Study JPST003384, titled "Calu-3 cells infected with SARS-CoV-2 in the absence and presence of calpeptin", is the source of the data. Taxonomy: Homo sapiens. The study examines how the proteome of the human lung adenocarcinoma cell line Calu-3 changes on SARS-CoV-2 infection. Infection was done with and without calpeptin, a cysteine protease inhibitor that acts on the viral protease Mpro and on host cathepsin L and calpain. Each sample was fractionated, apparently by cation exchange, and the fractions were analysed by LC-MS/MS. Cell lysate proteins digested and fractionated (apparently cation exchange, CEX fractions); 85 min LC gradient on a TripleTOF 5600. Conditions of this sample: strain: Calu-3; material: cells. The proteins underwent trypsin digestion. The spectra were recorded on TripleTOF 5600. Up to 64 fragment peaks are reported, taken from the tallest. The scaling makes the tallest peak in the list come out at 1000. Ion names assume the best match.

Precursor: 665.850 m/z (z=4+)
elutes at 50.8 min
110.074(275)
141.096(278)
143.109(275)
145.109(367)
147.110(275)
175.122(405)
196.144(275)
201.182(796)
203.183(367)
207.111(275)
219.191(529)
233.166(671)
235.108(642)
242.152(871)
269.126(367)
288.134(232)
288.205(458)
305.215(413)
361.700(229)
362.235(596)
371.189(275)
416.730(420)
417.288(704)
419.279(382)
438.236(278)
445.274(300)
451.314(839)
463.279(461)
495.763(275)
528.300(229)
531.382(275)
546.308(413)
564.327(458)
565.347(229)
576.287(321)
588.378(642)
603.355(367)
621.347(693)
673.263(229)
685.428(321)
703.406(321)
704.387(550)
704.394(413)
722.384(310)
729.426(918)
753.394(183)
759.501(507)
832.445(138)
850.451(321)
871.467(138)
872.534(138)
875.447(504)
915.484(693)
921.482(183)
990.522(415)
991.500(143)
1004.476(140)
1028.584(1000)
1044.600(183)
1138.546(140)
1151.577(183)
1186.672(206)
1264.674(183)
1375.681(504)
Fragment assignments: 451.31 -> y1, 621.35 -> b4, 588.38 -> y2, 362.24 -> b1, 704.39 -> b5-H2O, 875.45 -> y5, 1375.68 -> y9-NH3, 463.28 -> b2, 564.33 -> b3, 990.52 -> b8-H2O, 546.31 -> b3-H2O, 576.29 -> y7 2+, 703.41 -> y3, 850.45 -> b6, 722.38 -> b5, 445.27 -> b2-H2O, 438.24 -> y5 2+, 110.07 -> Imm-H, 753.39 -> y10 2+, 921.48 -> b7, 1151.58 -> y7, 991.50 -> b8-NH3, 1004.48 -> y6, 1138.55 -> b9-NH3, 832.45 -> b6-H2O
Call: (itraq8)-GTTGTQASFLQLFEGDDHK(itraq8)
Reliability: 0.99
PTMs: an iTRAQ 8-plex tag on the N-terminus and an iTRAQ 8-plex tag on K19; Molecular formula: C103[13C]14H182N30[15N]2O38; Monoisotopic mass: 2659.3703 Da; Share of listed intensity explained: 37%; Protein: Adenylosuccinate lyase (ADSL, P30566); Location: 200-218; Species: Homo sapiens; Neutral mass: 2659.371 Da